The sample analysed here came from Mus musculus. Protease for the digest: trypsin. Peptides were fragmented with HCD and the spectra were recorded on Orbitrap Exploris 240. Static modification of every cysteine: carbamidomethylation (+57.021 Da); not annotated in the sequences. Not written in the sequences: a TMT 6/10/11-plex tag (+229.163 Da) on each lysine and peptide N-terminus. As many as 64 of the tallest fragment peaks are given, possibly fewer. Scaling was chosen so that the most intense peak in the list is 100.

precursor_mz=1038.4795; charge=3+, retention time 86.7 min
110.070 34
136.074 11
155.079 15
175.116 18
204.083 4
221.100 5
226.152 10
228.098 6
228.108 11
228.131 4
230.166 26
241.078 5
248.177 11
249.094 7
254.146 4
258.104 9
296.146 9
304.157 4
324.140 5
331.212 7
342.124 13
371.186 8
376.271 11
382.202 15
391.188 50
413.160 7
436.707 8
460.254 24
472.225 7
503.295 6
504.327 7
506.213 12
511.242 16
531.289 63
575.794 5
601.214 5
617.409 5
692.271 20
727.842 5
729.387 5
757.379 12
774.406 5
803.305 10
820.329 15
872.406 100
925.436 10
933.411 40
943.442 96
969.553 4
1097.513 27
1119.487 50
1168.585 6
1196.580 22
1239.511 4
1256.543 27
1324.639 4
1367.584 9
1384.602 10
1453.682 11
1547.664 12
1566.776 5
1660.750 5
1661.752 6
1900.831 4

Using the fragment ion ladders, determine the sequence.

At charge 3+, a precursor m/z of 1038.4795 gives a neutral mass of 3112.417 Da.

With water plus a proton (19.018) as the starting point, the y ladder from the C-terminus reads:
y1 175.116: +156.098 = R
y2 304.157: +129.041 = E
y3 391.188: +87.031 = S
y4 506.213: +115.025 = D
y6 692.271: +186.058 = a gap that fits A + D, or E + G (order open)
y7 820.329: +128.058 = Q
y8 933.411: +113.082 = L/I
y9 1119.487: +186.076 = W
y10 1256.543: +137.056 = H
y11 1384.602: +128.059 = Q
y12 1547.664: +163.062 = Y
y13 1660.750: +113.086 = L/I
Last y -> MH+ (whole peptide): 1452.67 = a gap, not read here

b series read N-terminus first; origin at a proton (1.007):
b1 331.212: +330.205 = T with the terminal +229.16
b2 460.254: +129.042 = E
b3 531.289: +71.035 = A
b5 757.379: +226.090 = a gap that fits E + P (order open)
b6 872.406: +115.027 = D
b7 943.442: +71.036 = A
b9 1097.513: +154.071 = a gap that fits G + P (order open)
b10 1196.580: +99.067 = V
b11 1324.639: +128.059 = Q
b12 1453.682: +129.043 = E

These singly charged ions give only part of the sequence: TEA<gap 226.090>DA<gap 154.071>VQELYQHWLQ<gap 186.058>DSER. Read L as L or I.

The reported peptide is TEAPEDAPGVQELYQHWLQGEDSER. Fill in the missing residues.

PE weighs 226.095, for the gap of 226.090.
PG weighs 154.074, for the gap of 154.071.
GE weighs 186.064, for the gap of 186.058.
Calculated mass 3112.458 Da; observed 3112.417 Da.

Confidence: 99%
Ion assignments: imm H (110.070) | imm Y (136.074) | int PG (155.079) | y_1 (175.116) | int VQ (228.131) | tag ion (230.166) | int PGV (254.146) | int QE (258.104) | int HW-CO (296.146) | y_2 (304.157) | int HW (324.140) | b_1 (331.212) | int PED (342.124) | int QEL (371.186) | int PGVQ (382.202) | y_3 (391.188) | int APED (413.160) | b_2 (460.254) | a_3 (503.295) | y_4 (506.213) | int PGVQE (511.242) | b_3 (531.289) | y_6 (692.271) | a_5 (729.387) | b_5 (757.379) | y_7-NH3 (803.305) | y_7 (820.329) | b_6 (872.406) | b_7-H2O (925.436) | y_8 (933.411) | b_7 (943.442) | b_9 (1097.513) | y_9 (1119.487) | a_10 (1168.585) | b_10 (1196.580) | y_10-NH3 (1239.511) | y_10 (1256.543) | b_11 (1324.639) | y_11-NH3 (1367.584) | y_11 (1384.602) | b_12 (1453.682) | y_12 (1547.664) | y_13 (1660.750) | y_13 13C (1661.752) | y_15-NH3 (1900.831)